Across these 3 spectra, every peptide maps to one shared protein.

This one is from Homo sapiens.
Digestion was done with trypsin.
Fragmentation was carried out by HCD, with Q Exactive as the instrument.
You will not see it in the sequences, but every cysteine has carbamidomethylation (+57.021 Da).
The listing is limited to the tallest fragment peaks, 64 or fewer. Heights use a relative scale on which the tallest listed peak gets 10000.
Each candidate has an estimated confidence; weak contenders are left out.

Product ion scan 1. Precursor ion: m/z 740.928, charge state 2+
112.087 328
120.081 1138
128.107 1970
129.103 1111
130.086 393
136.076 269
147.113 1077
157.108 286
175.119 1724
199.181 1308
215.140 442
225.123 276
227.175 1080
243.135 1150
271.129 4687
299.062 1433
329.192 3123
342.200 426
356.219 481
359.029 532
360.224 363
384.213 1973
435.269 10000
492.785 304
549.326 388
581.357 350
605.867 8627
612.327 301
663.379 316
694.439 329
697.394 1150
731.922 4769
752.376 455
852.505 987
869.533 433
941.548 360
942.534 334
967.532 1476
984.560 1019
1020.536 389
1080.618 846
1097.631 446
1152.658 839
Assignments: 112.087 imm R-NH3, 128.107 a(1), 157.108 y(1)-H2O, 175.119 y(1), 199.181 internal-IL-CO, 227.175 internal-IL, 243.135 a(2), 271.129 b(2), 329.192 y(3), 342.200 internal-DIL, 356.219 a(3), 384.213 b(3), 435.269 y(8)^2, 492.785 y(9)^2, 549.326 y(10)^2, 581.357 y(5)-NH3, 605.867 y(11)^2, 612.327 b(5), 663.379 y(12)^2, 694.439 y(6)-NH3, 731.922 precursor-H2O^2, 752.376 b(7)-H2O, 852.505 y(8)-NH3, 869.533 y(8), 967.532 y(9)-NH3, 984.560 y(9), 1080.618 y(10)-NH3, 1152.658 b(10)
Sequence: (ac)-IDILDSALLRPGR
Match confidence: high, 85%

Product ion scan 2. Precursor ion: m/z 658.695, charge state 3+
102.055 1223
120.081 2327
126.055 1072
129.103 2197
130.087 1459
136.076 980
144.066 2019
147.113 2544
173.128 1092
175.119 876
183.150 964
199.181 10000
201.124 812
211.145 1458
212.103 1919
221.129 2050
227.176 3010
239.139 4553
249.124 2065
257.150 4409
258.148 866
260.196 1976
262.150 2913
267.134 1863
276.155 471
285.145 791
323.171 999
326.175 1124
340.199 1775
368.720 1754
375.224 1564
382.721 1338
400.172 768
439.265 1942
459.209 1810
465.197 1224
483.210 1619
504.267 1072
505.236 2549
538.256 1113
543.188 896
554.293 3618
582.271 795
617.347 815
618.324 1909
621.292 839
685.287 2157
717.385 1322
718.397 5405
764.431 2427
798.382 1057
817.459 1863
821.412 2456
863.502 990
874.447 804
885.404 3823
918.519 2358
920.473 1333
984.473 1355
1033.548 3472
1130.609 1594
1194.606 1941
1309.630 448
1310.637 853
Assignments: 102.055 imm E, 129.103 y(1)-H2O, 130.087 y(1)-NH3, 147.113 y(1), 199.181 a(2), 227.176 b(2), 258.148 y(2)-H2O, 276.155 y(2), 340.199 internal-PNK, 375.224 y(3), 439.265 b(8)^2, 538.256 y(4), 554.293 internal-PNKVD, 621.292 y(5)-CH4SO, 685.287 y(5), 798.382 y(6), 874.447 y(15)^2, 885.404 y(7), 920.473 y(8)-CH4SO, 984.473 y(8), 1130.609 y(10)-CH4SO, 1194.606 y(10), 1309.630 y(11)
Sequence: ILPNKVDPLVSLM(ox)M(diox)VEK
Match confidence: high, 90%

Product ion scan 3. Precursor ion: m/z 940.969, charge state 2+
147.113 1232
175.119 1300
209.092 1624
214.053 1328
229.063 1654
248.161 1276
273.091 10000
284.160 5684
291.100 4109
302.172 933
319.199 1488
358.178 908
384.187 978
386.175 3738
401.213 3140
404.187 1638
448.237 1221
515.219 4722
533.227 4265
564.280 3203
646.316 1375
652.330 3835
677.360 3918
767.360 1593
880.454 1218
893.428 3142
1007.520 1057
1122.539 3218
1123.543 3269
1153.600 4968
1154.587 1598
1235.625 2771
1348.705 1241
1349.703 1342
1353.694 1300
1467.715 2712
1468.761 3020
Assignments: 147.113 y(1), 248.161 y(2), 273.091 b(2)-H2O, 291.100 b(2), 302.172 y(3)-NH3, 319.199 y(3), 386.175 b(3)-H2O, 404.187 b(3), 448.237 y(4), 515.219 b(4)-H2O, 533.227 b(4), 646.316 b(5), 652.330 y(6), 767.360 y(7), 880.454 y(8), 1122.539 y(10), 1123.543 y(10) M+1, 1235.625 y(11), 1348.705 y(12), 1349.703 y(12) M+1
Sequence: (ac)-TM(ox)LELLNQLDGFEATK
Match confidence: high, 90%

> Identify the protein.
26S proteasome regulatory subunit 8 (PSMC5, P62195).

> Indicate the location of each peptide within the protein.
ILPNKVDPLVSLMMVEK (126-142), TMLELLNQLDGFEATK (272-287), IDILDSALLRPGR (298-310).

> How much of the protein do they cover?
The covered part amounts to 46 of 406 residues (11%).